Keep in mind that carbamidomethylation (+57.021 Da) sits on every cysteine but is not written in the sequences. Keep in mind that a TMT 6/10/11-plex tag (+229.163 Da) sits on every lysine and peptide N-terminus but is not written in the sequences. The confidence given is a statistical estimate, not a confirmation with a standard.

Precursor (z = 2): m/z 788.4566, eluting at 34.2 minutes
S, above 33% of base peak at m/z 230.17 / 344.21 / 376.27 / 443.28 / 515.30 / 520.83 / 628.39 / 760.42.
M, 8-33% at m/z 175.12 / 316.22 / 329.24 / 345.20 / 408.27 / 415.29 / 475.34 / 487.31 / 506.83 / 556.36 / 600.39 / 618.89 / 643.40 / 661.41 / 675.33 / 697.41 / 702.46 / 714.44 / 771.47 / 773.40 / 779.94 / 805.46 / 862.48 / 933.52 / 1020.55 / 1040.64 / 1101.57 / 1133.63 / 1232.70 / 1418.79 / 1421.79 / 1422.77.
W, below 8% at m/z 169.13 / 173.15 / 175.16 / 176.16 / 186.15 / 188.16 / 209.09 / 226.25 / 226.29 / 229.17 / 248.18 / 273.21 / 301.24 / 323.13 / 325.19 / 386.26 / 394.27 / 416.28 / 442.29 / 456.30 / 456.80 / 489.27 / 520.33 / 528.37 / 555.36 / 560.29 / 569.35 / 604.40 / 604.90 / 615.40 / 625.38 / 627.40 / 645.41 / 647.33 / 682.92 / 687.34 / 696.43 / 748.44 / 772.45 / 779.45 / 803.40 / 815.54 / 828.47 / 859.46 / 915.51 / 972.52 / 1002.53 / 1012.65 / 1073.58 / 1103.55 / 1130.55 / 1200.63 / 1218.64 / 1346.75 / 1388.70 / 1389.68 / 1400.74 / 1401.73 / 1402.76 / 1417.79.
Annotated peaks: 376.27 (y(1)); 475.34 (y(2)); 661.41 (y(4)); 748.44 (y(5)); 805.46 (y(6)); 862.48 (y(7)); 933.52 (y(8)); 1020.55 (y(9)); 1133.63 (y(10)); 1232.70 (y(11)); 344.21 (b(1)); 443.28 (b(2)); 556.36 (b(3)); 643.40 (b(4)); 714.44 (b(5)); 828.47 (b(7)); 915.51 (b(8)); 972.52 (b(9)); 1101.57 (b(10)); 1200.63 (b(11)); 1002.53 (y(9)-H2O); 625.38 (b(4)-H2O); 696.43 (b(5)-H2O); 697.41 (b(5)-NH3); 316.22 (a(1)); 415.29 (a(2)); 528.37 (a(3)); 615.40 (a(4)); 1073.58 (a(10)); 779.45 (precursor-H2O(2+)); 779.94 (precursor-NH3(2+)); 230.17 (tag ion)
Leading candidate: NVLSAGGSGEVK (confidence 0.99)
Calculated monoisotopic mass: 1574.9034 Da; Bond coverage: 11 of 11; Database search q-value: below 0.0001; From protein: Serine/threonine-protein kinase Nek1 (NEK1, Q96PY6); Residues: 411-422; Order not fixed by the main ion series: none

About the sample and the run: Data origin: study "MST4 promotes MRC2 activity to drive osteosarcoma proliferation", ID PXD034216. Organism of origin: Homo sapiens. Experimental condition: strain: SaOS-2; material: osteosarcoma cells; tmt mix: MST4 overexpression and empty vector control, three replicates each. For digestion, trypsin was used. Instrument = Orbitrap Fusion; fragmentation = HCD.